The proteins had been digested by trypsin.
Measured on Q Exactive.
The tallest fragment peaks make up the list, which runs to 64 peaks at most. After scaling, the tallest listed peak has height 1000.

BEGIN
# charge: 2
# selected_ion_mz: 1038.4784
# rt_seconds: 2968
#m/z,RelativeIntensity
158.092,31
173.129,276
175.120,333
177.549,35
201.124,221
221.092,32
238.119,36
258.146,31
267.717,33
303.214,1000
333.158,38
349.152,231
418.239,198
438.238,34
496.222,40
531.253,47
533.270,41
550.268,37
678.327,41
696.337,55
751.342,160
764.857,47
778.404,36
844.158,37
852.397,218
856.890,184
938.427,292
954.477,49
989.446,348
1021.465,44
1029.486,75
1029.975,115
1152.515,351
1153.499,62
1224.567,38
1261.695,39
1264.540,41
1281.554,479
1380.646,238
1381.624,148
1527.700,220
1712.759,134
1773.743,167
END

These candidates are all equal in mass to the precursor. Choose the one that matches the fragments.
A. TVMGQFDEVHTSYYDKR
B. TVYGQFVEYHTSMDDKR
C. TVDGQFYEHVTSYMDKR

Option B: TVYGQFVEYHTSMDDKR. Matched b and y fragment ions: 6 for A, 17 for B and 8 for C.

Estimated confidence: 99%
Labelled peaks: 158.092 -> y1-NH3+ | 173.129 -> a2+ | 175.120 -> y1+ | 201.124 -> b2+ | 221.092 -> int(YG) | 303.214 -> y2+ | 333.158 -> int(GQF) | 349.152 -> int(YGQ) | 418.239 -> y3+ | 496.222 -> int(YGQF) | 531.253 -> b5-H2O+ | 533.270 -> y4+ | 678.327 -> b6-H2O+ | 696.337 -> b6+ | 751.342 -> y6+ | 852.397 -> y7+ | 856.890 -> y14++ | 938.427 -> y15++ | 989.446 -> y8+ | 1029.486 -> precursor-H2O++ | 1029.975 -> precursor-NH3++ | 1152.515 -> y9+ | 1224.567 -> b10+ | 1264.540 -> y10-NH3+ | 1281.554 -> y10+ | 1527.700 -> y12+ | 1712.759 -> y14+ | 1773.743 -> b15+